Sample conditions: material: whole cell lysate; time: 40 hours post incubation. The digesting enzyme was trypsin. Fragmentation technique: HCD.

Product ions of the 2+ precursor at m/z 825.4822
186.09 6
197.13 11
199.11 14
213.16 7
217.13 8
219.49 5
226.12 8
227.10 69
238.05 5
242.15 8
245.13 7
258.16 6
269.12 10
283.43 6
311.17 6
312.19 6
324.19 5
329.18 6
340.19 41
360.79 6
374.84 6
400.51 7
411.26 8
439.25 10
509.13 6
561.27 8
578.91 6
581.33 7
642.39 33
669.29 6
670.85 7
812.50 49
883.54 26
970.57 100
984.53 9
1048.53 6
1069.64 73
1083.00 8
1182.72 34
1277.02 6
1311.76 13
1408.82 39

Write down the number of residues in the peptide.
Peptide length = 17 residues.

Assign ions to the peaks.
internal VP (197.13); internal PT (199.11); internal IV (213.16); internal PE (227.10); b3 (242.15); internal LPT (312.19); internal SAGL (329.18); internal PEI (340.19); internal VPEI (439.25); b6 (581.33); y6 (642.39); y8 (812.50); y9 (883.54); y10 (970.57); y11 (1069.64); y12 (1182.72); y13 (1311.76); y14 (1408.82)

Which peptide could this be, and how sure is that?
#1 AAVPEIVSAGLPTIGVR: 99%